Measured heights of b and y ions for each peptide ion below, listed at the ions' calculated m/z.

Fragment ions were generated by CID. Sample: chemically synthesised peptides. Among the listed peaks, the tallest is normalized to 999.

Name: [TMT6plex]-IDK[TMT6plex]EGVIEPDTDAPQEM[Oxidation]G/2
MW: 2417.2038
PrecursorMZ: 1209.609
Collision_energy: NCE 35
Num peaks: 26
458.281 122 b2
577.229 459 y5
648.266 230 y6
777.943 175 b10^2
815.539 54 b3
828.466 13 b11^2
864.340 54 y8
885.980 338 b12^2
921.498 216 b13^2
944.582 162 b4
970.025 27 b14^2
1001.603 108 b5
1034.054 189 b15^2
1076.420 432 y10
1098.575 391 b16^2
1100.672 405 b6
1172.093 81 b17^2
1213.756 135 b7
1318.547 40 y12
1342.798 999 b8
1474.637 27 y14
1554.878 351 b10
1655.926 27 b11
1770.953 446 b12
1841.990 472 b13
1960.937 67 y16

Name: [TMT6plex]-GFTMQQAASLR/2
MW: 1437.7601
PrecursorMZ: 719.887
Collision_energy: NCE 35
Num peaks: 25
259.158 110 y5^2
287.192 330 b1
288.203 90 y2
323.188 40 y6^2
375.235 160 y3
387.217 40 y7^2
434.260 539 b2
446.272 230 y4
452.737 110 y8^2
503.261 40 y9^2
517.309 689 y5
535.308 759 b3
576.795 160 y10^2
645.368 330 y6
666.348 999 b4
773.426 490 y7
794.407 839 b5
904.467 669 y8
922.465 729 b6
993.503 829 b7
1005.515 929 y9
1064.540 939 b8
1151.572 549 b9
1152.583 639 y10
1264.656 659 b10

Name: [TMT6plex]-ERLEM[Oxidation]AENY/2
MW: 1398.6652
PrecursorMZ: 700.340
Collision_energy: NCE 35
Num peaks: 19
296.124 50 y2
359.213 60 b1
379.224 90 b4^2
425.167 20 y3
452.742 50 b5^2
488.260 80 b6^2
496.204 30 y4
515.314 80 b2
521.237 430 y8^2
552.781 260 b7^2
609.803 999 b8^2
628.398 70 b3
643.239 60 y5
757.441 160 b4
904.476 30 b5
975.513 40 b6
1041.467 90 y8
1104.556 100 b7
1218.599 20 b8

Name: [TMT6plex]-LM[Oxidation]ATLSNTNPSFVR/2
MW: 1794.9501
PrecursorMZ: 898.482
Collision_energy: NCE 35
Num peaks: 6
343.254 500 b1
605.341 500 y5
1021.506 999 y9
1134.590 500 y10
1191.624 500 b9
1306.675 500 y12

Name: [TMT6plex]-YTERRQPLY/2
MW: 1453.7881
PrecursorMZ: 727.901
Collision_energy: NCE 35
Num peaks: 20
295.165 30 y2
390.216 30 b4^2
392.218 50 y3
393.234 80 b1
416.743 50 y6^2
468.267 100 b5^2
481.264 10 y7^2
494.281 90 b2
520.277 30 y4
532.296 200 b6^2
580.822 30 b7^2
623.324 999 b3
637.364 509 b8^2
676.378 170 y5
779.425 80 b4
832.479 659 y6
935.526 90 b5
961.521 20 y7
1062.569 20 y8
1063.585 20 b6

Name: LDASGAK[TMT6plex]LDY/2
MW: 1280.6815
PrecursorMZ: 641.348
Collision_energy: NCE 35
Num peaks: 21
229.118 70 b2
297.108 40 y2
300.155 40 b3
387.187 60 b4
410.192 70 y3
436.756 160 b7^2
444.209 40 b5
448.258 20 y6^2
491.774 80 y7^2
493.298 230 b8^2
515.246 290 b6
527.293 170 y8^2
550.811 999 b9^2
584.806 30 y9^2
767.450 150 y4
838.487 60 y5
872.504 190 b7
895.509 150 y6
982.541 60 y7
985.588 70 b8
1053.578 20 y8

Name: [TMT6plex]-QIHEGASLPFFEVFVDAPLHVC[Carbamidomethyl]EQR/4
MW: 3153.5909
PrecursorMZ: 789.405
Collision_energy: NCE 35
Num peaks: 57
303.178 20 y2
304.690 40 b3^2
358.229 40 b1
369.211 70 b4^2
397.722 130 b5^2
414.693 10 y6^2
432.220 10 y3
433.240 200 b6^2
471.313 60 b2
476.756 190 b7^2
519.761 130 y8^2
523.933 450 y13^3
533.298 110 b8^2
555.280 170 y9^2
581.825 10 b9^2
592.251 30 y4
608.372 80 b3
612.793 30 y10^2
655.359 60 b10^2
662.327 40 y11^2
664.993 10 y16^3
691.319 60 y5
697.344 160 y17^3
728.893 50 b11^2
735.862 110 y12^2
737.414 20 b4
764.049 30 y19^3
793.414 30 b12^2
822.100 20 b20^3
828.378 30 y6
842.948 110 b13^2
849.917 80 y14^2
855.123 20 b21^3
865.473 30 b6
895.436 10 y23^3
916.483 40 b14^2
923.451 70 y15^2
941.462 20 y7
951.481 20 b23^3
952.505 30 b7
966.017 20 b15^2
994.167 10 b24^3
996.985 40 y16^2
1023.530 90 b16^2
1038.515 80 y8
1045.512 999 y17^2
1059.049 30 b17^2
1065.589 80 b8
1102.054 50 y18^2
1109.552 50 y9
1145.570 70 y19^2
1181.089 10 y20^2
1209.599 70 y21^2
1224.579 30 y10
1274.120 10 y22^2
1323.647 10 y11
1470.716 10 y12

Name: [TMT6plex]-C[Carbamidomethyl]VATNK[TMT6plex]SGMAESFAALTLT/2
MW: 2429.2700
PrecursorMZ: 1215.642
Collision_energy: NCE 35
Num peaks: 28
390.201 20 b1
489.269 30 b2
560.306 20 b3
661.354 20 b4
704.378 30 b9^2
739.897 30 b10^2
775.397 20 b5
804.418 140 b11^2
847.934 150 b12^2
885.469 10 y15^2
921.468 200 b13^2
935.993 10 y16^2
956.987 559 b14^2
971.511 20 y17^2
992.505 999 b15^2
1049.047 539 b16^2
1099.571 490 b17^2
1132.655 90 b6
1154.576 30 y11
1156.113 100 b18^2
1276.708 10 b8
1407.749 40 b9
1478.786 40 b10
1607.829 50 b11
1694.861 20 b12
1841.929 20 b13
1870.978 10 y16
1912.966 10 b14

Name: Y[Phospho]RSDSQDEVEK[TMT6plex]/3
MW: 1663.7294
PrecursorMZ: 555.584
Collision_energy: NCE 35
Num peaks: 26
244.089 30 b3^2
253.163 20 y2^2
302.697 110 y3^2
367.218 20 y4^2
376.276 350 y1
400.138 30 b2
409.147 30 b6^2
424.732 40 y5^2
466.661 70 b7^2
487.170 60 b3
488.761 30 y6^2
505.318 999 y2
531.182 430 b8^2
580.716 679 b9^2
602.197 30 b4
604.387 150 y3
633.307 10 y9^2
645.238 220 b10^2
689.229 10 b5
733.429 20 y4
817.288 40 b6
848.456 10 y5
932.315 30 b7
1061.357 130 b8
1063.547 20 y7
1160.426 20 b9